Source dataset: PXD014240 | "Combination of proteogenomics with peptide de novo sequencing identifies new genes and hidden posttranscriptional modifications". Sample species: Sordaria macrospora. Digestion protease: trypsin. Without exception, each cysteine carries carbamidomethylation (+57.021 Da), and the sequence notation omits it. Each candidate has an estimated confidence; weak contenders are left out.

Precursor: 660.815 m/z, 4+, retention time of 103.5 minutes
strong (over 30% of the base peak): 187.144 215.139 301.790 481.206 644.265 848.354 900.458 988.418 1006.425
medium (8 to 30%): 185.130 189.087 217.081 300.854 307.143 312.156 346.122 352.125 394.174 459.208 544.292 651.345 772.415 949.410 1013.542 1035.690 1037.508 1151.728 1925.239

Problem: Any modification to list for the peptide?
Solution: No modifications to list.

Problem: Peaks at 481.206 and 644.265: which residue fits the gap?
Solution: Difference 163.059, in line with tyrosine (Y) (residue mass 163.063).

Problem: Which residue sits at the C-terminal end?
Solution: K (lysine).

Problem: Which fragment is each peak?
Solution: 187.144 (a2) | 189.087 (internal SE-CO) | 215.139 (b2) | 217.081 (internal SE) | 307.143 (y2) | 346.122 (internal SEE) | 394.174 (y3) | 459.208 (internal TELD) | 481.206 (y4) | 544.292 (b5) | 644.265 (y5) | 772.415 (b7) | 848.354 (y7) | 900.458 (b8) | 949.410 (y8) | 988.418 (y9-H2O) | 1006.425 (y9) | 1013.542 (b9)

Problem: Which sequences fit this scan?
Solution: TLVTELDQLISEEYGTGFYSSCK
Confidence: very high, 99%

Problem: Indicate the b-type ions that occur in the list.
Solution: b2, b5, b7, b8 and b9.

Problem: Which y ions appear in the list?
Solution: y2, y3, y4, y5, y7, y8 and y9.

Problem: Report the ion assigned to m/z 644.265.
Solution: mz=644.265; ion=y5; description=the last 5 residues (YSSCK), charge 1+